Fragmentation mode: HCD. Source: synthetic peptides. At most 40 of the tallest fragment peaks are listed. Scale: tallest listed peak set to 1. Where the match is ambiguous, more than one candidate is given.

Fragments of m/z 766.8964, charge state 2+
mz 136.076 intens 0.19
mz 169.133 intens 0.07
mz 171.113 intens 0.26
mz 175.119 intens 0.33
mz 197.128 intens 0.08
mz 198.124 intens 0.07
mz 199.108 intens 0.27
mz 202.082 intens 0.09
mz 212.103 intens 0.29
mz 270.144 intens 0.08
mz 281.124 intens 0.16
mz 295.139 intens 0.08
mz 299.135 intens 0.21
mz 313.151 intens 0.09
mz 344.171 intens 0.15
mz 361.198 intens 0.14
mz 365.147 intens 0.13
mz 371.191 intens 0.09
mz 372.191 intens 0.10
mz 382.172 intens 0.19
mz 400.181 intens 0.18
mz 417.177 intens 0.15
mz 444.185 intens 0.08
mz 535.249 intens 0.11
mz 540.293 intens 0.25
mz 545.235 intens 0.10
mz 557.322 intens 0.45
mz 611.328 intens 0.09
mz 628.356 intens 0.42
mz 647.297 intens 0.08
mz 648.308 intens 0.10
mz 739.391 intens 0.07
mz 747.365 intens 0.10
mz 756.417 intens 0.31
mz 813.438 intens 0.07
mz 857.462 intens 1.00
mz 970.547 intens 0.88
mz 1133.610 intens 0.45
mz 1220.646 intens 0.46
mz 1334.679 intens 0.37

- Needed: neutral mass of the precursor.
  Computed: 1531.778 Da. Method: (m/z − 1.00728) × 2.

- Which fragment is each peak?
  175.119 y1 | 361.198 y2 | 557.322 y4 | 628.356 y5 | 756.417 y6 | 857.462 y7 | 970.547 y8 | 1133.610 y9 | 1220.646 y10 | 1334.679 y11 | 199.108 b2 | 313.151 b3 | 400.181 b4 | 344.171 y2-NH3 | 540.293 y4-NH3 | 611.328 y5-NH3 | 739.391 y6-NH3 | 295.139 b3-H2O | 382.172 b4-H2O | 545.235 b5-H2O | 171.113 a2 | 169.133 internal PV-CO | 197.128 internal PV | 202.082 internal NS | 212.103 internal PN | 281.124 internal PNS-H2O | 299.135 internal PNS | 365.147 internal NSY | 136.076 immonium Y

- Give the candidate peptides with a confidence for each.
  #1 TPNSYLTQAPVWR [0.99]

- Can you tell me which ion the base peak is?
  Assignment for m/z 857.462: y7, i.e. the last 7 residues (TQAPVWR), charge 1+.

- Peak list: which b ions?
  b2, b3 and b4.

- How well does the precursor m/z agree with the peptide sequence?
  The error is -0.1 ppm relative to the theoretical m/z of 766.8964.

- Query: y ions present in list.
  y1, y2, y4, y5, y6, y7, y8, y9, y10 and y11.